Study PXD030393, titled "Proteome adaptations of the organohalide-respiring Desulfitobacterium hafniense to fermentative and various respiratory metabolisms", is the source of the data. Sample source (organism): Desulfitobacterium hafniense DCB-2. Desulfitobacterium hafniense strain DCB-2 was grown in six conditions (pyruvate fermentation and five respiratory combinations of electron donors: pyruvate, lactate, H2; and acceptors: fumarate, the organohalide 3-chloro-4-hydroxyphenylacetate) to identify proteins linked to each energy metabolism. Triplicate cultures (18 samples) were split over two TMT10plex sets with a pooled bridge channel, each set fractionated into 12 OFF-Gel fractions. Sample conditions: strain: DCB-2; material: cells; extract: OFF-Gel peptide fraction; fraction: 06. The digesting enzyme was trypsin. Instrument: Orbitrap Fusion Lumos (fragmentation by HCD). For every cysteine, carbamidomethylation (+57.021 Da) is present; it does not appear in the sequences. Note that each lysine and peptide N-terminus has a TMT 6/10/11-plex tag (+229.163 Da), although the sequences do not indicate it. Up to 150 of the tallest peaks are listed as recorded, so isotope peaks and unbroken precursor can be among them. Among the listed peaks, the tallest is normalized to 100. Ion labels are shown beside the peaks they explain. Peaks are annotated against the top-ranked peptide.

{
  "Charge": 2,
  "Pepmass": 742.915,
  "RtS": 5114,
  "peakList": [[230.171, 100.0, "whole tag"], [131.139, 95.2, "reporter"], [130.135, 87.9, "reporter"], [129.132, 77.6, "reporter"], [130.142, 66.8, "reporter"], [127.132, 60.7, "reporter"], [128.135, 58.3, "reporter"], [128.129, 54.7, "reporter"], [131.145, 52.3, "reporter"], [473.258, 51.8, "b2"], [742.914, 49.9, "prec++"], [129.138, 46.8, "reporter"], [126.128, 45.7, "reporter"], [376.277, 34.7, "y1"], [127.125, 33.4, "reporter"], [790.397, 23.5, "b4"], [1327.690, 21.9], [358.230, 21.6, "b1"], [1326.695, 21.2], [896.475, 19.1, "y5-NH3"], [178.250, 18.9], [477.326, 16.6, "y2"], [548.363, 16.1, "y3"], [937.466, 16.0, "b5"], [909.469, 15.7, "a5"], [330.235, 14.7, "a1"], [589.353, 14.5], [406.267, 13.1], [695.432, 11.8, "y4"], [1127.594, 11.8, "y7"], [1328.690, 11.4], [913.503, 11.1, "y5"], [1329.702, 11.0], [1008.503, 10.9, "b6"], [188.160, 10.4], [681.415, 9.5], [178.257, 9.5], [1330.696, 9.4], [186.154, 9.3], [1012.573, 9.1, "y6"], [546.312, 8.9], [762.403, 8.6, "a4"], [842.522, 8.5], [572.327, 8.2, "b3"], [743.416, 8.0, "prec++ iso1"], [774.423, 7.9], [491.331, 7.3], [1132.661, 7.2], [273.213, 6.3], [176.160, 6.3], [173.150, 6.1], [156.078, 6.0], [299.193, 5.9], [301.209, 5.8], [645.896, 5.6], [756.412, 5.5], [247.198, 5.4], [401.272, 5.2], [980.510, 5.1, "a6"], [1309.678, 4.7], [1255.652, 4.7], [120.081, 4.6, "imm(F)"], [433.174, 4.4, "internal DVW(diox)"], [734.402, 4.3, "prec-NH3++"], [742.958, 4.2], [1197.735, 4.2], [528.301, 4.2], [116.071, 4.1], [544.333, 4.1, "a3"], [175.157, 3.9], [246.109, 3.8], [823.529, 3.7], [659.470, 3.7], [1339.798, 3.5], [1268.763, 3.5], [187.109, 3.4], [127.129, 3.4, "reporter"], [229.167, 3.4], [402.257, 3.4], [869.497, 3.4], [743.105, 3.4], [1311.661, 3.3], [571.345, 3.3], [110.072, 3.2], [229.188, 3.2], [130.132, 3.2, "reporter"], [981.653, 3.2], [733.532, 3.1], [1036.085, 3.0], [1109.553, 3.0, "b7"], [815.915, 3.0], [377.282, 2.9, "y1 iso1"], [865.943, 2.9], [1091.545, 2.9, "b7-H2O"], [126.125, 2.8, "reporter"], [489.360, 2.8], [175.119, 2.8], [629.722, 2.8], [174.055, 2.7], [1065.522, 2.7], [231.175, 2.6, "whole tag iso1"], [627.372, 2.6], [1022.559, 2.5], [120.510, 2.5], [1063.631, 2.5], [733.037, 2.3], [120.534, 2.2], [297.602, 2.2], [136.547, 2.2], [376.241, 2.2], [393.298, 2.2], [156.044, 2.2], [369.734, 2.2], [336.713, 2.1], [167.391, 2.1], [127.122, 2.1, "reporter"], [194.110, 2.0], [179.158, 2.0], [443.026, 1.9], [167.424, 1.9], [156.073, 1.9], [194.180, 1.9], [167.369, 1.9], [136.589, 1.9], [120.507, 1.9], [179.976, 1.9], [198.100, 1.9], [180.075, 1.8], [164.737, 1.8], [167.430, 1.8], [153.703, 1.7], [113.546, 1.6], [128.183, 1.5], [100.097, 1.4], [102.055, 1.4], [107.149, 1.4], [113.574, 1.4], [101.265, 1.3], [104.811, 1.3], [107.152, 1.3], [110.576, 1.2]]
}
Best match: QDVW(diox)FATK (confidence 90%)
Molecular formula: C63[13C]8H107N13[15N]2O19
Theoretical neutral mass: 1483.8077 Da
Explained intensity: 73%
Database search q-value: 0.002
Protein match: Isocitrate dehydrogenase [NADP] (Dhaf_1523, B8FP50)
Residues: 203-210
Species: Desulfitobacterium hafniense
Precursor neutral mass: 1483.815 Da
Order not fixed by the main ion series: none